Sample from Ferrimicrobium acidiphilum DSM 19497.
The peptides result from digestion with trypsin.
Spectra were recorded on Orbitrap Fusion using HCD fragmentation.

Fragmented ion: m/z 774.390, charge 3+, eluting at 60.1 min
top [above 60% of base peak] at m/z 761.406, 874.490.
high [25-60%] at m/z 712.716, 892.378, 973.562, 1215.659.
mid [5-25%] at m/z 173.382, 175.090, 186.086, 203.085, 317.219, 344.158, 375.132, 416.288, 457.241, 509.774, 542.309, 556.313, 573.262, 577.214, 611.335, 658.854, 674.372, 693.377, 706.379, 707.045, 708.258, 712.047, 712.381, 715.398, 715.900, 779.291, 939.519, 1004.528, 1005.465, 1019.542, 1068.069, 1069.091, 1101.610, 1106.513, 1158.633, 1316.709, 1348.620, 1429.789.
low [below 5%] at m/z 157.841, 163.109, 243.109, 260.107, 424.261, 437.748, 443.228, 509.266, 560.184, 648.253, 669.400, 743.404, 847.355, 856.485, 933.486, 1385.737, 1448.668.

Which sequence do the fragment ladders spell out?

Precursor neutral mass is 2320.148 Da (m/z 774.390, charge state 3+).

Starting from water plus a proton (19.018), the y series reads from the C-terminus:
y 317.219: +298.201 = a gap of unknown composition
y 416.288: +99.069 = V
y 674.372: +258.084 = perhaps E + E
y 761.406: +87.034 = S
y 874.490: +113.084 = L/I
y 973.562: +99.072 = V
y 1101.610: +128.048 = Q
y 1158.633: +57.023 = G
y 1215.659: +57.026 = G
y 1316.709: +101.050 = T
y 1429.789: +113.080 = L/I
From the final y ion to the full peptide (MH+): 891.37 = a gap of unknown composition

b series from the N-terminal end, starting value H+ (1.007):
b2 203.085: +202.078 = a gap, perhaps A + M, or D + S, or T + T
b 577.214: +374.129 = a gap of unknown composition
b 708.258: +131.044 = M
b 779.291: +71.033 = A
b 892.378: +113.087 = L/I
b 1005.465: +113.087 = L/I
b 1106.513: +101.048 = T
b 1348.620: +242.107 = a gap, perhaps E + L/I, or N + Q

Reading, N- to C-terminus: <gap 202.078><gap 374.129>MALLTGGQVLS<gap 258.084>V<gap 298.201> (unresolved stretches are given as masses). L is written for L/I.

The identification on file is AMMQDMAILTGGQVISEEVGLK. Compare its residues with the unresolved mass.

- AM: calculated 202.078, observed 202.078
- MQD: calculated 374.126, observed 374.129
- EE: calculated 258.085, observed 258.084
- GLK: calculated 298.200, observed 298.201
Peptide mass: 2320.148 Da (calculated).

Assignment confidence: 0.99
Peak assignments:
  317.219 y3
  416.288 y4
  674.372 y6
  761.406 y7
  874.490 y8
  437.748 y8^2
  973.562 y9
  1101.610 y10
  1158.633 y11
  1215.659 y12
  1316.709 y13
  658.854 y13^2
  1429.789 y14
  715.398 y14^2
  203.085 b2
  577.214 b5
  708.258 b6
  779.291 b7
  892.378 b8
  1005.465 b9
  1106.513 b10
  1348.620 b13
  743.404 y7-H2O
  856.485 y8-H2O
  542.309 y10-H2O^2
  560.184 b5-NH3
  175.090 a2
  186.086 internal GQ
  243.109 internal GGQ
  260.107 internal MQ
  344.158 internal TGGQ
  375.132 internal MQD
  715.900 y14^2 13C